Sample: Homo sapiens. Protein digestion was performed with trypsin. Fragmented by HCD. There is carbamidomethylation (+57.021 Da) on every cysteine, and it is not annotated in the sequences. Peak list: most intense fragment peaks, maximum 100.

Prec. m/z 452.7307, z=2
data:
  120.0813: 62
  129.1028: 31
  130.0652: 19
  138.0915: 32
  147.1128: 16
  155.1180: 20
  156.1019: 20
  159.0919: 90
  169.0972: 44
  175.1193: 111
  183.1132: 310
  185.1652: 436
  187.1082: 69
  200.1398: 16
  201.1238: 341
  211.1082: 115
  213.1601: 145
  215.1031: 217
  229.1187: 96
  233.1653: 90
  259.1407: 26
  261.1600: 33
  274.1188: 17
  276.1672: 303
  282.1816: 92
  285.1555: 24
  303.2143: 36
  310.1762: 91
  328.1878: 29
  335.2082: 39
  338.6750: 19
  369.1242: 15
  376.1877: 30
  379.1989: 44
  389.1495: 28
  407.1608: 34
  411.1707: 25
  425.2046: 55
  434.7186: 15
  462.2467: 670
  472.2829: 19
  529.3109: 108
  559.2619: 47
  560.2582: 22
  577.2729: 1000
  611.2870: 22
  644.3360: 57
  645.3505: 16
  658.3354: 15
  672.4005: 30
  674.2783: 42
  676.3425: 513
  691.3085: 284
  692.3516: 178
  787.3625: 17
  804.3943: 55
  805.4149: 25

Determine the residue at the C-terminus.
Arginine (R).

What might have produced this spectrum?
* Q(deam)VVDWTR (0.99)

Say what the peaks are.
159.0919 imm W | 175.1193 y1 | 187.1082 internal-VD-CO | 201.1238 a2 | 211.1082 b2-H2O | 215.1031 internal-VD | 229.1187 b2 | 259.1407 y2-NH3 | 276.1672 y2 | 310.1762 b3-H2O | 328.1878 b3 | 338.6750 y5^2+ | 425.2046 b4-H2O | 462.2467 y3 | 559.2619 y4-H2O | 577.2729 y4 | 611.2870 b5-H2O | 658.3354 y5-H2O | 676.3425 y5

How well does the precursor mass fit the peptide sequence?
The theoretical m/z is 452.7298, which gives an error of +2.0 ppm.

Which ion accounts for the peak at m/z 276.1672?
The peak at m/z 276.1672 is y2: the last 2 residues (TR), charge 1+.

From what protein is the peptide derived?
CNK3/IPCEF1 fusion protein (CNK3/IPCEF1, G9CGD6), residues 11 to 17; it is shared, with other genes numbering 1.

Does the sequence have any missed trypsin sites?
None present.